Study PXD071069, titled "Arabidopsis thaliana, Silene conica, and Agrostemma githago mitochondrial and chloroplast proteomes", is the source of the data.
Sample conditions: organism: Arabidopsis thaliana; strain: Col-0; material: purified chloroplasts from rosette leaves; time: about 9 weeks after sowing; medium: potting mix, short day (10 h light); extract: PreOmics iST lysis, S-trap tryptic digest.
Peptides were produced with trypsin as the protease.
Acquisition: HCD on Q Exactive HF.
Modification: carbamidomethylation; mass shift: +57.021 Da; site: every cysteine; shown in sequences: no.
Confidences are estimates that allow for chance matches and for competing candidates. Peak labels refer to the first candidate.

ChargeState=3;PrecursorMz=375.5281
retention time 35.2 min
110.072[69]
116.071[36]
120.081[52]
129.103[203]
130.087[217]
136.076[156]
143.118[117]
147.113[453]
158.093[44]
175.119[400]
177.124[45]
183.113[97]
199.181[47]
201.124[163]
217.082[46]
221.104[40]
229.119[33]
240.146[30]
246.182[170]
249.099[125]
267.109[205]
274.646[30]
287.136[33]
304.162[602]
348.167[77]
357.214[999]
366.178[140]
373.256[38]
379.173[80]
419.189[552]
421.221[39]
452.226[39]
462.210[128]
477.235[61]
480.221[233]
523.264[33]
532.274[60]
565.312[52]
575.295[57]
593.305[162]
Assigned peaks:
110.072	immonium H
158.093	y1-NH3
175.119	y1
201.124	int(ID-CO)
229.119	int(ID)
249.099	b2-H2O
267.109	b2
287.136	y2-NH3
304.162	y2
348.167	b3-H2O
366.178	b3
419.189	y3
421.221	y7-NH3²⁺
452.226	a4
462.210	b4-H2O
480.221	b4
532.274	y4
565.312	a5
575.295	b5-H2O
593.305	b5
Call: EHVNLIDER
Reliability: very high, 99%
Modified residues: none
Precursor neutral mass: 1123.562 Da